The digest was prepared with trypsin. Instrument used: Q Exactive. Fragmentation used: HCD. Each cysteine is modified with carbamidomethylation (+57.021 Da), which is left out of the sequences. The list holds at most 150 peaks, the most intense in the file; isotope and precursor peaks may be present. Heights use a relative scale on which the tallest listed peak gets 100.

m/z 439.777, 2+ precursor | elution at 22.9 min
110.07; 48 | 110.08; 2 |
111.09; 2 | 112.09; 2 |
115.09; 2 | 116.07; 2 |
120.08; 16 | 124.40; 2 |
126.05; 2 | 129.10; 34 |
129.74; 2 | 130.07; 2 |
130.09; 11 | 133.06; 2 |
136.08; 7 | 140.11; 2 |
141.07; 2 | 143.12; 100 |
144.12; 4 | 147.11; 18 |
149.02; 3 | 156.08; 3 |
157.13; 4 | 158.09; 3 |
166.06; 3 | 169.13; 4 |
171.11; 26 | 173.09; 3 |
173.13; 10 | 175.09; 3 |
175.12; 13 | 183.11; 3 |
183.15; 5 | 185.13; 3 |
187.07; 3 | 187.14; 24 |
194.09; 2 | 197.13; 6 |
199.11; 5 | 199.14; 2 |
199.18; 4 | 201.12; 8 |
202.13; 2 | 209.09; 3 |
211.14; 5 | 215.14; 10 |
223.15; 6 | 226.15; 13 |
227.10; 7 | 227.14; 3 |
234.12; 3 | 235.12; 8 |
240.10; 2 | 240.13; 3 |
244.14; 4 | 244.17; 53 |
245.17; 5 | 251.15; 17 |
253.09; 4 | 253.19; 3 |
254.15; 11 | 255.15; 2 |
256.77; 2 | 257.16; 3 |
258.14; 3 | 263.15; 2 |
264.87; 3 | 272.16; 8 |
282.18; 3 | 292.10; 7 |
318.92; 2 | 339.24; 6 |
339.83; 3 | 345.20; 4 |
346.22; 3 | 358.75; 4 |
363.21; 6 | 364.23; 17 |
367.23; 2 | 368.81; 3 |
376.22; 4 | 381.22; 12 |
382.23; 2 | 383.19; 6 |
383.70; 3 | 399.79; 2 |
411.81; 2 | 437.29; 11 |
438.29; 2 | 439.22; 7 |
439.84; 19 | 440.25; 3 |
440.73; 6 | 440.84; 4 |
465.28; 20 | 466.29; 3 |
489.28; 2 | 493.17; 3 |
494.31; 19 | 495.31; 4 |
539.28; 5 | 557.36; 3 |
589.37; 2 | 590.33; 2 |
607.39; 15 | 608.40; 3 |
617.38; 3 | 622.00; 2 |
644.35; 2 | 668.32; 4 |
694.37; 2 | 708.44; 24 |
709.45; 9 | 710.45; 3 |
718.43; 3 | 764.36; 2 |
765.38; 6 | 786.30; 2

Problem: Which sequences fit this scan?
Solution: GLTLLHPK
Estimated confidence: almost certain

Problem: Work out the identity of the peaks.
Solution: 147.11 y1 | 244.17 y2 | 381.22 y3 | 494.31 y4 | 607.39 y5 | 708.44 y6 | 171.11 b2 | 272.16 b3 | 129.10 y1-H2O | 130.09 y1-NH3 | 226.15 y2-H2O | 227.14 y2-NH3 | 363.21 y3-H2O | 254.15 b3-H2O | 367.23 b4-H2O | 617.38 b6-H2O | 143.12 a2 | 187.14 LT-CO internal | 197.13 LT-H2O internal | 215.14 LT internal | 223.15 LH-CO internal | 235.12 HP internal | 251.15 LH internal | 364.23 LLH internal | 465.28 TLLH internal | 110.07 imm(H) | 144.12 a2 isotope | 245.17 y2 isotope | 255.15 b3-H2O isotope | 382.23 y3 isotope | 466.29 TLLH internal isotope | 495.31 y4 isotope | 709.45 y6 isotope | 710.45 y6 2nd isotope

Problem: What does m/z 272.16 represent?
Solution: Ion b3 is the peak at m/z 272.16: the first 3 residues (GLT), charge 1+.

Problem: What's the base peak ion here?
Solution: That peak, m/z 143.12, is a2: the first 2 residues (GL), charge 1+, minus CO.

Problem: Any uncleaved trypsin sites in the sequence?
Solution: Missed cleavages: none.